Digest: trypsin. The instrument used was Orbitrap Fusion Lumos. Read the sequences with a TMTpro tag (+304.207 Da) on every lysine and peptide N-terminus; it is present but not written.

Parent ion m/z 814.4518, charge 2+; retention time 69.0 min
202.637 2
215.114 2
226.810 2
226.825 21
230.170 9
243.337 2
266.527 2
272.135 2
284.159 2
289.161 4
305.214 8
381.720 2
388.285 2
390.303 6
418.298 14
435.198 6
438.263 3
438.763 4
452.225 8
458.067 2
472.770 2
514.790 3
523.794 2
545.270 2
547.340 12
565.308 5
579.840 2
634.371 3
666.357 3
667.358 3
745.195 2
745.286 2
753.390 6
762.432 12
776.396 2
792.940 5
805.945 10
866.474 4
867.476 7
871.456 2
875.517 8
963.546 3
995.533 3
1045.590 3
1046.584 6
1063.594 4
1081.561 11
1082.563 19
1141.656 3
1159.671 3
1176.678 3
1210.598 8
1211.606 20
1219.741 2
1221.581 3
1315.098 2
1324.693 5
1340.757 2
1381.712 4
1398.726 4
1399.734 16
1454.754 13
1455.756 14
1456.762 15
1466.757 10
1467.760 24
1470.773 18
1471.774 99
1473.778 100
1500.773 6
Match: LESQISTLYGGR
Confidence: 99%
Modified residues: only the fixed ones | Elemental formula: C65[13C]7H119N17[15N]2O23 | Precursor error: -0.7 ppm | Explained intensity: 23% | Bonds covered: 9 of 11 | Stretches of unproven order: G10-R12
Interpreted peaks: 215.11 [y2-17] | 272.14 [y3-17] | 289.16 [y3] | 305.21 [cleaved tag] | 390.30 [a1] | 418.30 [b1] | 435.20 [y4-17] | 452.23 [y4] | 547.34 [b2] | 565.31 [y5] | 634.37 [b3] | 666.36 [y6] | 753.39 [y7] | 762.43 [b4] | 805.95 [precursor-17^2] | 866.47 [y8] | 875.52 [b5] | 1045.59 [b7-18] | 1063.59 [b7] | 1081.56 [y10] | 1176.68 [b8] | 1210.60 [y11]